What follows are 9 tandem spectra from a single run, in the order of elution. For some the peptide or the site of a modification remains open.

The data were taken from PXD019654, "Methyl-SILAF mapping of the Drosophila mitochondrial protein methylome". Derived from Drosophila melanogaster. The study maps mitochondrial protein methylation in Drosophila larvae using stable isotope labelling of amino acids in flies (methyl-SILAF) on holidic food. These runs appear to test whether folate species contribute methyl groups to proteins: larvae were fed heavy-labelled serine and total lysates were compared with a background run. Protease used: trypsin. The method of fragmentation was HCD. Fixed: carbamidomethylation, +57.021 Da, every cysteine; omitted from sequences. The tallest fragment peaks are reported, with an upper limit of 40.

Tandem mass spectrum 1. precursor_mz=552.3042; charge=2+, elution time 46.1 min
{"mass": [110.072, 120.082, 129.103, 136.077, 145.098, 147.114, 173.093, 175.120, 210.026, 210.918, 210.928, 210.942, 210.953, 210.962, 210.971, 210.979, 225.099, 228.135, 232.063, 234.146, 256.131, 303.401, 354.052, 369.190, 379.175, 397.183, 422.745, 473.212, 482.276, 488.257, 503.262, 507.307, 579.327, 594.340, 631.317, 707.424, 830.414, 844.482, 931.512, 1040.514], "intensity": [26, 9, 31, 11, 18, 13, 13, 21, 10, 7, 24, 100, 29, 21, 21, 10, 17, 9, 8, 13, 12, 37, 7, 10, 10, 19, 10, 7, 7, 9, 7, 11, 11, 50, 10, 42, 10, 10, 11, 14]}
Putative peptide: TASHLSGFRK [0.99]
Molecular formula: C48H78N16O14 | Explained intensity: 40% | Cleavages seen: 6 of 9 | Protein: Leucine-rich PPR motif-containing protein, mitochondrial (bsf, Q9VJ86) | Observed mass: 1102.594 Da
Fragment assignments:
| m/z | ion |
|---|---|
| 110.072 | Imm-H |
| 120.082 | Imm-F |
| 129.103 | y1-H2O |
| 145.098 | a2 |
| 147.114 | y1 |
| 173.093 | b2 |
| 369.190 | a4 |
| 379.175 | b4-H2O |
| 397.183 | b4 |
| 422.745 | y7^2 |
| 507.307 | y4 |
| 594.340 | y5 |
| 707.424 | y6 |
| 844.482 | y7 |
| 931.512 | y8 |

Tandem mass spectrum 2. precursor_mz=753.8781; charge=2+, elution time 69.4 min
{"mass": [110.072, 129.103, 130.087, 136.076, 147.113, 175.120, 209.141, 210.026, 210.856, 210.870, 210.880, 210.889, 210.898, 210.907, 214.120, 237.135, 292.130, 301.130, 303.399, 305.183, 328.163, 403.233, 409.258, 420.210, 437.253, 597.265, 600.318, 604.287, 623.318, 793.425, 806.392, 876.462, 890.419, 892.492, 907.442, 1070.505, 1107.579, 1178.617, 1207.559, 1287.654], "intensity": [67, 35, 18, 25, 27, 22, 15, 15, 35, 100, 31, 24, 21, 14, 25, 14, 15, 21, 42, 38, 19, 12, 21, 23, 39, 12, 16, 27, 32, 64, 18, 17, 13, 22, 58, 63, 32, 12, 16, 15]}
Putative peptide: VTVHYTGTLDDGTK [0.99]
Molecular formula: C65H103N17O24 | Explained intensity: 44% | Cleavages seen: 7 of 13 | Protein: Peptidyl-prolyl cis-trans isomerase Fkbp12 (Fkbp12, P48375) | Observed mass: 1505.742 Da
Fragment assignments:
| m/z | ion |
|---|---|
| 110.072 | Imm-H |
| 129.103 | y1-H2O |
| 130.087 | y1-NH3 |
| 136.076 | Imm-Y |
| 147.113 | y1 |
| 305.183 | y3 |
| 409.258 | a4 |
| 420.210 | y4 |
| 437.253 | b4 |
| 600.318 | b5 |
| 604.287 | y11^2 |
| 806.392 | y8 |
| 890.419 | y9-NH3 |
| 907.442 | y9 |
| 1070.505 | y10 |
| 1207.559 | y11 |
Probable co-eluting peptide: VNNASQVGLGYQQK (2+), giving b2 214.120, b3 328.163, y3 403.233, y5 623.318, y7 793.425, y8 892.492, y10 1107.579, y11 1178.617

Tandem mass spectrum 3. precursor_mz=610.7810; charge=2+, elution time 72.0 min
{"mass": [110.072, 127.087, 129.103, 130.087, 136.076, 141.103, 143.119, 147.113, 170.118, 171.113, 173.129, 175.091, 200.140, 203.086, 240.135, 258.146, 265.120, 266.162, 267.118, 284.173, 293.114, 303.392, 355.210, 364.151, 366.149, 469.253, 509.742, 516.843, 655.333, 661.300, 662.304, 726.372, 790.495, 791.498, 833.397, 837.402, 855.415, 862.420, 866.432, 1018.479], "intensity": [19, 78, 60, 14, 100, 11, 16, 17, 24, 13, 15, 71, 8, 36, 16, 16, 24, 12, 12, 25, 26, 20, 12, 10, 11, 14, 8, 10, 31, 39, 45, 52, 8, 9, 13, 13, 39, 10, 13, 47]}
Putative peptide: AMYEAWNAHK [0.99]
Molecular formula: C55H77N15O15S | Explained intensity: 63% | Cleavages seen: 8 of 9 | Protein: Acyl-CoA binding protein 4 (Acbp4, Q9VS20) | Observed mass: 1219.547 Da
Fragment assignments:
| m/z | ion |
|---|---|
| 110.072 | Imm-H |
| 129.103 | y1-H2O |
| 130.087 | y1-NH3 |
| 136.076 | Imm-Y |
| 147.113 | y1 |
| 175.091 | a2 |
| 203.086 | b2 |
| 265.120 | internal YE-CO |
| 266.162 | y2-H2O |
| 284.173 | y2 |
| 293.114 | internal YE |
| 355.210 | y3 |
| 364.151 | internal YEA |
| 366.149 | b3 |
| 469.253 | y4 |
| 509.742 | y8^2 |
| 655.333 | y5 |
| 726.372 | y6 |
| 837.402 | y7-H2O |
| 855.415 | y7 |
| 1018.479 | y8 |

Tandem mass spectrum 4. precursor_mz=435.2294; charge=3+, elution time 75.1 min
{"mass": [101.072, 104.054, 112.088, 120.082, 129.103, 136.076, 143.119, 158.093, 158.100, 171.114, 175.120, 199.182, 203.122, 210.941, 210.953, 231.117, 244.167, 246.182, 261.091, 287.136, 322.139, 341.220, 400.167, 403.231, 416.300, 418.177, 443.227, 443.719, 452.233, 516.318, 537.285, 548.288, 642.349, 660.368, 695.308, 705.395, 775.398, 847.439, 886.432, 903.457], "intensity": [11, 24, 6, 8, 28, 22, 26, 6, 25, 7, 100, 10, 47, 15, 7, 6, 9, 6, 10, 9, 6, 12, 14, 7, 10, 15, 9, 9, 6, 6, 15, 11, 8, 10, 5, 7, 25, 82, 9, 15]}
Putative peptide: MVGLQDEDKIR [0.99]
Molecular formula: C54H94N16O19S | Explained intensity: 52% | Cleavages seen: 6 of 10 | Protein: GEO01508p1 (Dmel\CG8993, Q9W022) | Observed mass: 1302.666 Da
Fragment assignments:
| m/z | ion |
|---|---|
| 101.072 | Imm-Q |
| 104.054 | Imm-M |
| 112.088 | Imm-R-NH3 |
| 143.119 | internal GL-CO |
| 158.093 | y1-NH3 |
| 171.114 | internal GL |
| 175.120 | y1 |
| 203.122 | a2 |
| 231.117 | b2 |
| 416.300 | y3 |
| 443.227 | y7-H2O^2 |
| 443.719 | y7-NH3^2 |
| 452.233 | y7^2 |
| 537.285 | y9^2 |
| 660.368 | y5 |
| 775.398 | y6 |
| 886.432 | y7-NH3 |
| 903.457 | y7 |

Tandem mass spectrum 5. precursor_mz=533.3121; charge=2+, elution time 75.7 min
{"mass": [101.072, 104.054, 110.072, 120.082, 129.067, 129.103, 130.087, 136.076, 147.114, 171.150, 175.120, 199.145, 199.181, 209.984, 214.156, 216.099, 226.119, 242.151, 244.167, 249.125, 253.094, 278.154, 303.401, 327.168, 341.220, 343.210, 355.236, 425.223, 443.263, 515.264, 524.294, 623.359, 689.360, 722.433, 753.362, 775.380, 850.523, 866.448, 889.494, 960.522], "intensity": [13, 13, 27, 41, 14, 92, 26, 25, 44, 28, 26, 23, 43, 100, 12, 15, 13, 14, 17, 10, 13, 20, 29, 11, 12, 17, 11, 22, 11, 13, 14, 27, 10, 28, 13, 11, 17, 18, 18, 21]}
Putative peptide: TNKVVVFMK [0.99]
Molecular formula: C49H84N12O12S | Explained intensity: 41% | Cleavages seen: 7 of 8 | Protein: Glutaredoxin-related protein 5, mitochondrial (Grx5, Q8SXQ5) | Observed mass: 1064.610 Da
Fragment assignments:
| m/z | ion |
|---|---|
| 104.054 | Imm-M |
| 120.082 | Imm-F |
| 129.103 | y1-H2O |
| 130.087 | y1-NH3 |
| 147.114 | y1 |
| 216.099 | b2 |
| 278.154 | y2 |
| 327.168 | b3-NH3 |
| 425.223 | y3 |
| 443.263 | b4 |
| 524.294 | y4 |
| 623.359 | y5 |
| 722.433 | y6 |
| 850.523 | y7 |

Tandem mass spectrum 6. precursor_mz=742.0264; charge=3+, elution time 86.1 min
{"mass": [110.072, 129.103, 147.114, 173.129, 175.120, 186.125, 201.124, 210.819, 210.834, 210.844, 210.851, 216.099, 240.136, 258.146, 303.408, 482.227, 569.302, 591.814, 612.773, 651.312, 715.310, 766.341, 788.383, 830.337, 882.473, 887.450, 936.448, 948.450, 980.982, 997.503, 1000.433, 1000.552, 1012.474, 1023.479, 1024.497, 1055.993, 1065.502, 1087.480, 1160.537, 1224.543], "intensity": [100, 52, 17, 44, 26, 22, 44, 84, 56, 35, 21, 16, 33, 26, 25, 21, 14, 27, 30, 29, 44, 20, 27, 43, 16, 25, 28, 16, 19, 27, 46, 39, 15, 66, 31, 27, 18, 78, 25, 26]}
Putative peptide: ISGASEKDIVHSGLDYTM[Oxidation]ER [0.99]
Molecular formula: C93H150N26O35S | Explained intensity: 59% | Cleavages seen: 11 of 19 | Protein: Glutamate dehydrogenase, mitochondrial (Gdh, P54385) | Observed mass: 2223.057 Da
Fragment assignments:
| m/z | ion |
|---|---|
| 110.072 | Imm-H |
| 173.129 | a2 |
| 175.120 | y1 |
| 201.124 | b2 |
| 216.099 | internal SGA |
| 240.136 | b3-H2O |
| 258.146 | b3 |
| 569.302 | b11^2 |
| 612.773 | y10^2 |
| 651.312 | y5-CH4SO |
| 715.310 | y5 |
| 766.341 | y6-CH4SO |
| 788.383 | b8 |
| 830.337 | y6 |
| 887.450 | b17^2 |
| 936.448 | y8-CH4SO |
| 948.450 | y16^2 |
| 1012.474 | y18^2 |
| 1023.479 | y9-CH4SO |
| 1055.993 | y19^2 |
| 1087.480 | y9 |
| 1160.537 | y10-CH4SO |
| 1224.543 | y10 |

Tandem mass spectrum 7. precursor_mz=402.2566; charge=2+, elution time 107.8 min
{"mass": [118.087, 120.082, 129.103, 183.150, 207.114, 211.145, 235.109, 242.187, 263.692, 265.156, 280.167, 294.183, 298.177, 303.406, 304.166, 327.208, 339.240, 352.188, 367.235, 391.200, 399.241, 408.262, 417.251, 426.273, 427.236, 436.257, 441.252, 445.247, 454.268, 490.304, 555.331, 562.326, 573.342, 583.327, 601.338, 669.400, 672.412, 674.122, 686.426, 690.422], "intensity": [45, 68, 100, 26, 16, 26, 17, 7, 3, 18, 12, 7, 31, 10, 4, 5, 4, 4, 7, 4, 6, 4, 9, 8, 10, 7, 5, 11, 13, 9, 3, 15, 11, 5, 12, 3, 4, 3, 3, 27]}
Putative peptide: IKPLSFV [0.99]
Molecular formula: C40H66N8O9 | Explained intensity: 45% | Cleavages seen: 6 of 6 | Observed mass: 802.499 Da
Fragment assignments:
| m/z | ion |
|---|---|
| 118.087 | y1 |
| 120.082 | Imm-F |
| 242.187 | b2 |
| 265.156 | y2 |
| 280.167 | internal PLS-H2O |
| 298.177 | internal PLS |
| 339.240 | b3 |
| 352.188 | y3 |
| 426.273 | internal KPLS |
| 445.247 | internal PLSF |
| 562.326 | y5 |
| 669.400 | b6-NH3 |
| 672.412 | y6-H2O |
| 686.426 | b6 |
| 690.422 | y6 |

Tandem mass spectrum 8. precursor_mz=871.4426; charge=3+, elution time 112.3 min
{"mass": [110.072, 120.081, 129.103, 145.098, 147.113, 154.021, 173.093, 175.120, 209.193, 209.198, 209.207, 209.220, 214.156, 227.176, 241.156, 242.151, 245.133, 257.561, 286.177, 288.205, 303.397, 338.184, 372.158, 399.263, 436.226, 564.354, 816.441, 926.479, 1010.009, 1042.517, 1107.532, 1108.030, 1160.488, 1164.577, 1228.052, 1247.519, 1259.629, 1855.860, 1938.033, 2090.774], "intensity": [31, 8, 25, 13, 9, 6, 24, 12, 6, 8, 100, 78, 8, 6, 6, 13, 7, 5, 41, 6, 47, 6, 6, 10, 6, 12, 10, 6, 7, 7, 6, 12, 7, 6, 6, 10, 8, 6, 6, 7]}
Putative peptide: TAILMLNM[Oxidation]GGPTHTDQVHDYLLR [0.60]; alternatively TAILM[Oxidation]LNMGGPTHTDQVHDYLLR [0.30]
Protein: Ferrochelatase, mitochondrial (FeCh, Q9V9S8) | Observed mass: 2611.306 Da
Fragment assignments (first sequence):
| m/z | ion |
|---|---|
| 110.072 | Imm-H |
| 145.098 | a2 |
| 173.093 | b2 |
| 175.120 | y1 |
| 286.177 | b3 |
| 288.205 | y2 |
| 399.263 | b4 |
| 564.354 | y4 |
| 816.441 | y6 |
| 1107.532 | y19^2 |
| 1108.030 | y19^2 iso1 |

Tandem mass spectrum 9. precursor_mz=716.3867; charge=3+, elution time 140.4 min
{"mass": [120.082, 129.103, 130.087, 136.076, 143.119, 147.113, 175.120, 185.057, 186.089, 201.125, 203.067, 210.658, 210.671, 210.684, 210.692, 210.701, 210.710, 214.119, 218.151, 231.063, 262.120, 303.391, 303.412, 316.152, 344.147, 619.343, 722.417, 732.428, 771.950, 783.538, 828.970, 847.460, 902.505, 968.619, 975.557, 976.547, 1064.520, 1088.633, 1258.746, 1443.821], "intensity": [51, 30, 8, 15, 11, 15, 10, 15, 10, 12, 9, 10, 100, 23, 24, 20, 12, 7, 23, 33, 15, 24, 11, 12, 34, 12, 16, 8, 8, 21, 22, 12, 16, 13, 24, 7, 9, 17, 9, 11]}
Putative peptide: DDLFNVNAGIIKDISNSIAK [0.99]
Molecular formula: C94H155N25O32 | Explained intensity: 56% | Cleavages seen: 13 of 19 | Protein: Malate dehydrogenase, mitochondrial (Mdh2, Q9VEB1) | Observed mass: 2146.138 Da
Fragment assignments:
| m/z | ion |
|---|---|
| 120.082 | Imm-F |
| 129.103 | y1-H2O |
| 130.087 | y1-NH3 |
| 147.113 | y1 |
| 186.089 | internal NA |
| 201.125 | y2-NH3 |
| 203.067 | a2 |
| 214.119 | internal NV |
| 218.151 | y2 |
| 231.063 | b2 |
| 262.120 | internal FN |
| 316.152 | a3 |
| 344.147 | b3 |
| 619.343 | y6 |
| 722.417 | y14^2 |
| 732.428 | y7 |
| 771.950 | y15^2 |
| 828.970 | y16^2 |
| 847.460 | y8 |
| 902.505 | y17^2 |
| 975.557 | y9 |
| 1088.633 | y10 |
| 1258.746 | y12 |
| 1443.821 | y14 |